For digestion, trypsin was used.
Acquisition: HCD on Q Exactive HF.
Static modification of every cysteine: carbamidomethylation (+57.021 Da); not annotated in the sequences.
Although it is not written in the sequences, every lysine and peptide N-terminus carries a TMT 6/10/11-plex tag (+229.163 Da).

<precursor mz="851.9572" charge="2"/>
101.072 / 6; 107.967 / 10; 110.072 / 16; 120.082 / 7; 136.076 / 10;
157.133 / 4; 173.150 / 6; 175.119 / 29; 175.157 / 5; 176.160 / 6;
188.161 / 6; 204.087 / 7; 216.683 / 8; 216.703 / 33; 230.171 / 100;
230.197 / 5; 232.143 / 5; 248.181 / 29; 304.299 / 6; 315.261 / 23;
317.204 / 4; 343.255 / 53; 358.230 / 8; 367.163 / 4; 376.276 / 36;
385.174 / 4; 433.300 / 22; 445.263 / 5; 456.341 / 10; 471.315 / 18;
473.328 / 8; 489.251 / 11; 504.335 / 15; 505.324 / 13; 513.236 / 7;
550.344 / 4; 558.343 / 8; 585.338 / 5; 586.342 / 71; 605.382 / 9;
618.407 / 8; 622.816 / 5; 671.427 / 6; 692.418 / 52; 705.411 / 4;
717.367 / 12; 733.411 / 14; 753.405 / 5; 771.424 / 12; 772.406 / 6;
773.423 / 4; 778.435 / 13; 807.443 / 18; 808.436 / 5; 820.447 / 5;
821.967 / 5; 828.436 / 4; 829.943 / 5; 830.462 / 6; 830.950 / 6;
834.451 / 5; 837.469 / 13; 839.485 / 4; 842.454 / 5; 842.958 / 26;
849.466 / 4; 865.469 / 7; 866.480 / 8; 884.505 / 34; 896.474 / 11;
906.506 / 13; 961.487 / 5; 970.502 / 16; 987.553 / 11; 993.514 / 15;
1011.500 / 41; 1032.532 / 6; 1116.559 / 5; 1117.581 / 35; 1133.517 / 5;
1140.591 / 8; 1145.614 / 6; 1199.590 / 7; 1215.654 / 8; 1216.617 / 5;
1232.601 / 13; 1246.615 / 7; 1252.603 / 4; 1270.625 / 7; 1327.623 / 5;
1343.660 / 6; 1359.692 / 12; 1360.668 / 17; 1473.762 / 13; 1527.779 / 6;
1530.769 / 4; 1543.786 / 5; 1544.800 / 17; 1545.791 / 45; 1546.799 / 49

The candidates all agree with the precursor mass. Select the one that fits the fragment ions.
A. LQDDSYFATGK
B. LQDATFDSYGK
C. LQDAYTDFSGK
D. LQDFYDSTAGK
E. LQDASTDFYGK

The peptide is LQDFYDSTAGK (D).

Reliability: near certain
Peak labels: 101.072 (imm(Q)), 120.082 (imm(F)), 136.076 (imm(Y)), 230.171 (cleaved tag), 315.261 (a1), 343.255 (b1), 376.276 (y1), 433.300 (y2), 471.315 (b2), 504.335 (y3), 558.343 (a3), 586.342 (b3), 605.382 (y4), 692.418 (y5), 705.411 (a4), 733.411 (b4), 807.443 (y6), 842.958 (parent-H2O 2+), 896.474 (b5), 970.502 (y7), 1011.500 (b6), 1117.581 (y8), 1199.590 (b8), 1232.601 (y9), 1252.603 (b9-H2O), 1270.625 (b9), 1327.623 (b10), 1360.668 (y10)